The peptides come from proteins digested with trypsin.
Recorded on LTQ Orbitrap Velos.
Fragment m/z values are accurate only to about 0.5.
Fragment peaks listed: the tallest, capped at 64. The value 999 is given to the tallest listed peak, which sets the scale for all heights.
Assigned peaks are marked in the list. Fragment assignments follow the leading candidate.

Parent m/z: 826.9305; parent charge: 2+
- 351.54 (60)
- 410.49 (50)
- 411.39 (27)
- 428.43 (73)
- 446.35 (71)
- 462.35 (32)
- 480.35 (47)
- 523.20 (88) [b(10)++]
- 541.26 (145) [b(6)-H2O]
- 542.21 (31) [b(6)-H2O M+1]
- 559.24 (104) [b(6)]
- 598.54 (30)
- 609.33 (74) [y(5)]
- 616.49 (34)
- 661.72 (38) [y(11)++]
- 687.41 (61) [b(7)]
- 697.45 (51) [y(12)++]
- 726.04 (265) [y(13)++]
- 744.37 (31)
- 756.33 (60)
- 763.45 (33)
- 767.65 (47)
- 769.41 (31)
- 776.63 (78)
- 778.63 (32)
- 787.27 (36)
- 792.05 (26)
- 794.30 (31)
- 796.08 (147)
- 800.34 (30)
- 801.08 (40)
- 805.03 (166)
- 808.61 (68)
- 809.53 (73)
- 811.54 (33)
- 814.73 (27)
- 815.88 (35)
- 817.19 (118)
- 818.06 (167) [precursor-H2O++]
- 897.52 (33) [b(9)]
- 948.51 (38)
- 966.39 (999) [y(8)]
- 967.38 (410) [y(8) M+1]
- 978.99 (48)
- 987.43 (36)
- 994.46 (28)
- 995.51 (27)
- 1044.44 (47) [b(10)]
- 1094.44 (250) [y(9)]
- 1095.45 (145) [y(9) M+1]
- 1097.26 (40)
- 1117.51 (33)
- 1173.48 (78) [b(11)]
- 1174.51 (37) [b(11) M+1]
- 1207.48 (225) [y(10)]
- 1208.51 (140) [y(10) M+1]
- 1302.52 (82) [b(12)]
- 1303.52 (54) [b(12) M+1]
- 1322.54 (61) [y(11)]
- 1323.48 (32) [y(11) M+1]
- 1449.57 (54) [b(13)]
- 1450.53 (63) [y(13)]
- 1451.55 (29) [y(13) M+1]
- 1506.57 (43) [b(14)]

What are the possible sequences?
TTGADLKPLFEEFGK
Conf.: near certain, 99%
Not ruled out: none in contention

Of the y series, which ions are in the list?
y5, y8, y9, y10, y11, y12 and y13.

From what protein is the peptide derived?
RNA-binding protein lark (BEMITA_LOCUS11338, A0A9P0F5J6), residues 22 to 36.

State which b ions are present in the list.
b6, b7, b9, b10, b11, b12, b13 and b14.